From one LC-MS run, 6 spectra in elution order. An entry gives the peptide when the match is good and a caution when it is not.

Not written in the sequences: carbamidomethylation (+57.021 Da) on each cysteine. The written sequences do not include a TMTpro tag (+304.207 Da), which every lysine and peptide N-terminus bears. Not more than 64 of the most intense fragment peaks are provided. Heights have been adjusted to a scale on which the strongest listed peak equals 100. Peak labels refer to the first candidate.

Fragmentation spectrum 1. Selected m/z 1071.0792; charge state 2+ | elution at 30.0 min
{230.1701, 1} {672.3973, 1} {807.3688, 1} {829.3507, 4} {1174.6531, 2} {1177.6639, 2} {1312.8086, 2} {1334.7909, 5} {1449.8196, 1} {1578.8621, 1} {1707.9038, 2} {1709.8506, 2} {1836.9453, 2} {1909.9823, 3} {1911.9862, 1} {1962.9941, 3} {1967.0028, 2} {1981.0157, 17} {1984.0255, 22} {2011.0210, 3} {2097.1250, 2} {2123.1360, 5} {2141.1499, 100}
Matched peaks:
- prec, 2141.1499
- b4, 829.3507
- y6, 1312.8086
- y9, 1707.9038
- y8, 1578.8621
- y7, 1449.8196
Proposed peptide: EEEDKTEQAK and a sodium ion in place of a proton (+21.982 Da), position not fixed by the fragments [0.40]

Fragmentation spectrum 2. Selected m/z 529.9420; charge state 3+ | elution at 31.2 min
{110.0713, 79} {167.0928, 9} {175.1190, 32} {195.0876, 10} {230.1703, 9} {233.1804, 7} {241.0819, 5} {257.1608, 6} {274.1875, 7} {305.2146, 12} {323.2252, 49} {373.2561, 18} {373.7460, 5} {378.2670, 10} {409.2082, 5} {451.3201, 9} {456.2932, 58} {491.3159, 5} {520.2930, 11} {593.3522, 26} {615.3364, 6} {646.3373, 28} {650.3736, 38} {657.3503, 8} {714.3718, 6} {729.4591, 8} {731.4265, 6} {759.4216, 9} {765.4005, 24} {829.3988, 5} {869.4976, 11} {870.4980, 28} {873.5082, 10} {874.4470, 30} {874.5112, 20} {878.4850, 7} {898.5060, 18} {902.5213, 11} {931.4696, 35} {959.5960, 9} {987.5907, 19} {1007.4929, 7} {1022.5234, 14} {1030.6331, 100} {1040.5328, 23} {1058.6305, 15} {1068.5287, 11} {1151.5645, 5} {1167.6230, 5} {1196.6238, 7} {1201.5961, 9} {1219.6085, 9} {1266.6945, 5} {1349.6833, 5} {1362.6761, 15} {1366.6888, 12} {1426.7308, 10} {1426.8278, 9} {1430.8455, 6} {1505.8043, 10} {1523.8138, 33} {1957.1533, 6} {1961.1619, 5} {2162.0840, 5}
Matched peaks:
- immonium H, 110.0713
- y4-CH4SO, 456.2932
- y6-CH4SO, 650.3736
- b6, 931.4696
- y1, 175.1190
- b5, 874.4470
- b3, 646.3373
- y5-CH4SO, 593.3522
- y7-CH4SO, 765.4005
- a7, 1040.5328
- y3, 373.2561
- whole tag, 305.2146
- y4, 520.2930
- b7, 1068.5287
- b4, 759.4216
- y5, 657.3503
- y2, 274.1875
- y8-CH4SO, 878.4850
- y6, 714.3718
- a4, 731.4265
- y2-NH3, 257.1608
- y7, 829.3988
- b8-CH4SO, 1151.5645
Proposed peptide: Q(-nh3)ETLDGHM(ox)VVR [0.70]

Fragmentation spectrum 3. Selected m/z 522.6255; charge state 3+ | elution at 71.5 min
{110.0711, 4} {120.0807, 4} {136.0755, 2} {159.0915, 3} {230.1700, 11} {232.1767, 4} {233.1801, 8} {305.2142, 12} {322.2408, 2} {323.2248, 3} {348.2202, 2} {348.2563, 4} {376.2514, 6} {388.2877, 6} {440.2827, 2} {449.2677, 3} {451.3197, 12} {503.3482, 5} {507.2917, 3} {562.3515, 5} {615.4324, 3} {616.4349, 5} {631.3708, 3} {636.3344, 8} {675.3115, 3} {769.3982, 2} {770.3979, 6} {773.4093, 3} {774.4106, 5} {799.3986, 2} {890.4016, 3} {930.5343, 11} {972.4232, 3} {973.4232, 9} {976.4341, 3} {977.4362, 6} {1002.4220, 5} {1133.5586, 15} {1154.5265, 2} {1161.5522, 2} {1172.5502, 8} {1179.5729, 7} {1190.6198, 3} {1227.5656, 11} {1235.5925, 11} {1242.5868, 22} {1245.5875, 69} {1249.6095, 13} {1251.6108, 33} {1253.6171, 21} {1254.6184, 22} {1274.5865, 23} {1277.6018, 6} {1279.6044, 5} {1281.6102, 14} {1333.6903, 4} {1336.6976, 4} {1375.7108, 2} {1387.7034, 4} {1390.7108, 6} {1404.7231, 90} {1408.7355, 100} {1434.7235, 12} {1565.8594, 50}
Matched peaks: nothing assigned
Proposed peptide: no reliable match

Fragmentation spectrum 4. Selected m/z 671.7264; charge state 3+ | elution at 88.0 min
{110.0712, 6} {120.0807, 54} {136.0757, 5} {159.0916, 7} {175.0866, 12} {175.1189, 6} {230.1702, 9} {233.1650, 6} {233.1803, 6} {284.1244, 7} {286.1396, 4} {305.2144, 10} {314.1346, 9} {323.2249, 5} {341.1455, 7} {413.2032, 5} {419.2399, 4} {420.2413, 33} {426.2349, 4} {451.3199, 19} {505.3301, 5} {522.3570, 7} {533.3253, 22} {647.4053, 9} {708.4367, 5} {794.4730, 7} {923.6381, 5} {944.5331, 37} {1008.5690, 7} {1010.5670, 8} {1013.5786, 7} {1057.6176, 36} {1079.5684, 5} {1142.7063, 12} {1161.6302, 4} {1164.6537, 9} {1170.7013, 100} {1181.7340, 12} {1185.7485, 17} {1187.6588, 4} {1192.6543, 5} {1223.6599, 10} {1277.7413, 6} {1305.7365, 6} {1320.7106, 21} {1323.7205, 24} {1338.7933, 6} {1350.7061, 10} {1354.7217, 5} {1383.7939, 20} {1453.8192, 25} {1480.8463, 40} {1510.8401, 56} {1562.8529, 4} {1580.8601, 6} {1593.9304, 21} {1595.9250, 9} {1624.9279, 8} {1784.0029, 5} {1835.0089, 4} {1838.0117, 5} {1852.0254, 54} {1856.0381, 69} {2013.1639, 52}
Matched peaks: nothing assigned
Proposed peptide: not identified

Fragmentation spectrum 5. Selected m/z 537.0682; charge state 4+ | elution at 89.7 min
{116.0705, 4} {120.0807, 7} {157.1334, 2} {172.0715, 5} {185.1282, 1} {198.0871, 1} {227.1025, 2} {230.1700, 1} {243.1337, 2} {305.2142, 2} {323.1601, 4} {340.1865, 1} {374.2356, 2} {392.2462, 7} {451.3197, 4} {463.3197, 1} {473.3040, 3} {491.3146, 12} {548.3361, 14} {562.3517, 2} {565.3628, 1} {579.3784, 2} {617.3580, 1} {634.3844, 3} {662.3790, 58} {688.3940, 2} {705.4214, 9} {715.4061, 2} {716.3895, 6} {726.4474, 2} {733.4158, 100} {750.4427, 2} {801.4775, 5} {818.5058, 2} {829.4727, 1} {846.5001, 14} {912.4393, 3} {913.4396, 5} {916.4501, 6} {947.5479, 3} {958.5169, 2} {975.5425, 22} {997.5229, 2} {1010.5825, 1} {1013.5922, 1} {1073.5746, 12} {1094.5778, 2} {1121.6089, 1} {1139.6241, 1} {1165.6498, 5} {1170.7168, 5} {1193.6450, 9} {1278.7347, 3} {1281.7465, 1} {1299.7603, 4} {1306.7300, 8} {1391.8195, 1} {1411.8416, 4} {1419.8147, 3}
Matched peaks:
- b5, 733.4158
- b4, 662.3790
- b3, 548.3361
- b6, 846.5001
- b2, 491.3146
- b9, 1193.6450
- a5, 705.4214
- b10, 1306.7300
- b1, 392.2462
- immonium F, 120.0807
- b5-NH3, 716.3895
- int. GN, 172.0715
- a9, 1165.6498
- y1, 451.3197
- y8, 1299.7603
- a4, 634.3844
- b2-H2O, 473.3040
- a10, 1278.7347
- b11, 1419.8147
- a6, 818.5058
- b5-H2O, 715.4061
- int. AI-CO, 157.1334
- y2, 579.3784
- b8, 1094.5778
- b7, 997.5229
- whole tag, 305.2142
- y2-NH3, 562.3517
- y3, 726.4474
- a2, 463.3197
- b6-NH3, 829.4727
- y8-H2O, 1281.7465
- int. AI, 185.1282
- a11, 1391.8195
Proposed peptide: SVGNAIEPVILFQK, carrying a sodium ion in place of a proton (+21.982 Da) at an undetermined site [0.90]

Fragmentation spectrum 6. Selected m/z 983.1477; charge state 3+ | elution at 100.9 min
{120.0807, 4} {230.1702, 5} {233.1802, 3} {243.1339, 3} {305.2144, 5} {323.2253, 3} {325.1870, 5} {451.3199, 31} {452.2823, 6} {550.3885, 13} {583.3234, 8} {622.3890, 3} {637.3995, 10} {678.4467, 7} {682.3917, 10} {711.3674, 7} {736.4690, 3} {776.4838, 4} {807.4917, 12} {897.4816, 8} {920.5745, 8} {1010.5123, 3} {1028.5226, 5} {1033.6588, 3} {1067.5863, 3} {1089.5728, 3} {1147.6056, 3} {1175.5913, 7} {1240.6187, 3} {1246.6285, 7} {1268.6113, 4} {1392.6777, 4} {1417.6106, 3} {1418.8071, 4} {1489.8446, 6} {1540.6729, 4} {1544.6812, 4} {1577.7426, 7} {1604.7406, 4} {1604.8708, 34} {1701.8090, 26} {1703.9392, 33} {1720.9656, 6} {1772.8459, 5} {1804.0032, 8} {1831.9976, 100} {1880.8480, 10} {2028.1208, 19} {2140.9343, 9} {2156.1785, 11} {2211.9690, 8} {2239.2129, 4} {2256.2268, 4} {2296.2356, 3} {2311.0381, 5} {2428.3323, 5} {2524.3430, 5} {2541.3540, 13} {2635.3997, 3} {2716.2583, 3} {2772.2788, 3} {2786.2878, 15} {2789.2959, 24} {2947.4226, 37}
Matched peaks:
- prec, 2947.4226
- y1, 451.3199
- y12, 1701.8090
- b14, 1880.8480
- b3, 682.3917
- y2, 637.3995
- b16, 2140.9343
- b5, 897.4816
- b2, 583.3234
- b17, 2211.9690
- b8, 1246.6285
- b7, 1175.5913
- b11, 1577.7426
- b1, 452.2823
- b6, 1028.5226
- b18, 2311.0381
- whole tag, 305.2144
- y13, 1772.8459
- immonium F, 120.0807
- y6, 1067.5863
- y3, 736.4690
- b6-H2O, 1010.5123
Proposed peptide: FMVQSMFAPPDTSDMEAVWK with a sodium ion in place of a proton (+21.982 Da); the site is not settled [0.90]

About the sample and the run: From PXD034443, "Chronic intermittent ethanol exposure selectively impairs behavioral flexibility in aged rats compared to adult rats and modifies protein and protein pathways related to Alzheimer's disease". The sample is from Rattus norvegicus. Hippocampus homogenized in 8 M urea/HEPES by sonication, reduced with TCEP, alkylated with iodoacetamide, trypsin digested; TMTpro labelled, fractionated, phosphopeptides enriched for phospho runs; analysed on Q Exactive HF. Experimental condition: material: hippocampus; time: aged (70 weeks old at start); tmt mix: ethanol gavage and water gavage rats; fraction: 13. The enzyme used for digestion was trypsin. Instrument: Q Exactive HF.